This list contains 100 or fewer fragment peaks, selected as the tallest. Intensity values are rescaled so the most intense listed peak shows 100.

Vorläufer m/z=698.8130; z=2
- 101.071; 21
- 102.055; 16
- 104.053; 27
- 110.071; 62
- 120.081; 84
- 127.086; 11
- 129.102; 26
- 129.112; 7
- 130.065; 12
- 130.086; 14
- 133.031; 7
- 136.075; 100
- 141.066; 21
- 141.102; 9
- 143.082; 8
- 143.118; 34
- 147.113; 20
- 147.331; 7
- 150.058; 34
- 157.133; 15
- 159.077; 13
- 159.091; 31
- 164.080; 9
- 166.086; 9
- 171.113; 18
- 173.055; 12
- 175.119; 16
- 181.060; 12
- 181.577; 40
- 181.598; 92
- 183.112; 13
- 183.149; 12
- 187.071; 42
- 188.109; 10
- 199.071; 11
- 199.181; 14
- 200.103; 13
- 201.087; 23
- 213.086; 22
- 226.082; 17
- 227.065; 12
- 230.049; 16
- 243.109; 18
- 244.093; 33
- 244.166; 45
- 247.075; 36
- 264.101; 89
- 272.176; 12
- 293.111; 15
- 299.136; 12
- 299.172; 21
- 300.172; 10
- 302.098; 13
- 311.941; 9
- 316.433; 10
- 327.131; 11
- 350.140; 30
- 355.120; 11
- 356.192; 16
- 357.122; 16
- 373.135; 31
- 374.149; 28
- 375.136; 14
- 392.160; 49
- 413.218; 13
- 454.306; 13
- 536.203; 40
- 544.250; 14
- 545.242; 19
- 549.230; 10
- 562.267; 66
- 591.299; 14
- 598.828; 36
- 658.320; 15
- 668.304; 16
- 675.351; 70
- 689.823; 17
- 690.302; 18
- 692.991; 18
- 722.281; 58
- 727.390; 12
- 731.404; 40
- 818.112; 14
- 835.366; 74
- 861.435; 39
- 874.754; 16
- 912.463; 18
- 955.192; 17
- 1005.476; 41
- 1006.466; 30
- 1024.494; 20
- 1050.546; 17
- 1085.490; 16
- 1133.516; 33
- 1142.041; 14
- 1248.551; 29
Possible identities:
  ADGEYWLGLQNM (confidence 99%)
Precursor error: -1.0 ppm
Explained intensity: 53%
Bond coverage: 9 of 11
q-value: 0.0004
From protein: Microfibril-associated glycoprotein 4 (MFAP4, P55083)
Observed mass: 1395.611 Da
Cleavage: one end was not made by the enzyme
Order not fixed by the main ion series: A1-D2, G8-L9
Assignments: 101.071: Q immonium, 102.055: E immonium, 104.053: M immonium, 136.075: Y immonium, 143.118: int. LG-CO, 150.058: y(1), 159.077: a(2), 159.091: W immonium, 171.113: int. LG, 173.055: int. DG, 187.071: b(2), 226.082: b(3)-H2O, 243.109: int. QN, 244.093: b(3), 247.075: y(2)-NH3, 264.101: y(2), 272.176: int. WL-CO, 293.111: int. EY, 299.172: int. GLQ, 300.172: int. WL, 302.098: int. DGE, 355.120: b(4)-H2O, 356.192: int. LQN, 373.135: b(4), 374.149: y(3)-H2O, 375.136: y(3)-NH3, 392.160: y(3), 413.218: int. GLQN, 536.203: b(5), 545.242: y(5)-NH3, 562.267: y(5), 658.320: y(6)-NH3, 675.351: y(6), 690.302: prec-NH3^2+, 722.281: b(6), 835.366: b(7), 861.435: y(7), 1005.476: b(9), 1024.494: y(8), 1133.516: b(10)

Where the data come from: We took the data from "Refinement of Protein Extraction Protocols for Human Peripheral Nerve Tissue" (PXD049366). Species: Homo sapiens. Sample conditions: material: sural nerve tissue, fresh frozen; extract: RIPA buffer then 8 M urea, Bullet Blender; dose: 10000 µg tissue. Cleaved with trypsin. Fragmentation: HCD; instrument: Orbitrap Eclipse.